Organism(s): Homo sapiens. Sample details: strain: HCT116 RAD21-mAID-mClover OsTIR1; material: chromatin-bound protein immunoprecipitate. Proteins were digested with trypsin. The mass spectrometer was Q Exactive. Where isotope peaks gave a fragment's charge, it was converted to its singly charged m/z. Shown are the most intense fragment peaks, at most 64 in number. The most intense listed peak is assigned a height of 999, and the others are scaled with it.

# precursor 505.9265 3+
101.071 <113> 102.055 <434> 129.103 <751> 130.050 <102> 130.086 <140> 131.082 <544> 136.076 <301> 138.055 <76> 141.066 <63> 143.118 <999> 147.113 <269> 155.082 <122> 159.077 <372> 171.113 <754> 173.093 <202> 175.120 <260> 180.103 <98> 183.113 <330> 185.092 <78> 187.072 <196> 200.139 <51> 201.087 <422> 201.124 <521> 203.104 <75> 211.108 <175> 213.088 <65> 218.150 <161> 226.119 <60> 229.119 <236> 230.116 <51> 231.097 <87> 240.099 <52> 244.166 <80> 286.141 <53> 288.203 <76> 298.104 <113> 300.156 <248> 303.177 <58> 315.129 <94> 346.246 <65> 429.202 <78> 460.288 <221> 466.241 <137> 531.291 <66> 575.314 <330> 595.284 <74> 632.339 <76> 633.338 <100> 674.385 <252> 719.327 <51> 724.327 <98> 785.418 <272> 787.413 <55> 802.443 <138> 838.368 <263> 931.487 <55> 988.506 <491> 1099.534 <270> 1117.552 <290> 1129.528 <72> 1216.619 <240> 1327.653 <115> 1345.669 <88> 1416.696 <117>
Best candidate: VAEVEGEQVDNKAK [near certain]
Mass error: +0.0 ppm
Intensity explained: 71%
From protein: Mitochondrial proton/calcium exchanger protein (LETM1, O95202)
Residues: 452-465
Species: Homo sapiens
Precursor neutral mass: 1514.758 Da
Residues the ladder does not order: none
Peaks accounted for:
101.071 <113>[Imm-Q] 102.055 <434>[Imm-E] 129.103 <751>[y1-H2O] 130.050 <102>[?] 130.086 <140>[y1-NH3] 131.082 <544>[?] 136.076 <301>[?] 138.055 <76>[?] 141.066 <63>[?] 143.118 <999>[a2] 147.113 <269>[y1] 155.082 <122>[?] 159.077 <372>[internal EG-CO] 171.113 <754>[b2] 173.093 <202>[internal AE-CO] 175.120 <260>[?] 180.103 <98>[?] 183.113 <330>[?] 185.092 <78>[?] 187.072 <196>[internal EG] 200.139 <51>[y2-H2O] 201.087 <422>[internal AE] 201.124 <521>[y2-NH3] 203.104 <75>[?] 211.108 <175>[internal EV-H2O] 213.088 <65>[?] 218.150 <161>[y2] 226.119 <60>[?] 229.119 <236>[internal EV] 230.116 <51>[?] 231.097 <87>[?] 240.099 <52>[?] 244.166 <80>[?] 286.141 <53>[internal VEG] 288.203 <76>[?] 298.104 <113>[?] 300.156 <248>[b3] 303.177 <58>[?] 315.129 <94>[internal GEQ] 346.246 <65>[y3] 429.202 <78>[internal AEVE] 460.288 <221>[y4] 466.241 <137>[?] 531.291 <66>[?] 575.314 <330>[y5] 595.284 <74>[?] 632.339 <76>[?] 633.338 <100>[?] 674.385 <252>[y6] 719.327 <51>[?] 724.327 <98>[?] 785.418 <272>[y7-NH3] 787.413 <55>[?] 802.443 <138>[y7] 838.368 <263>[?] 931.487 <55>[y8] 988.506 <491>[y9] 1099.534 <270>[y10-H2O] 1117.552 <290>[y10] 1129.528 <72>[?] 1216.619 <240>[y11] 1327.653 <115>[y12-H2O] 1345.669 <88>[y12] 1416.696 <117>[y13]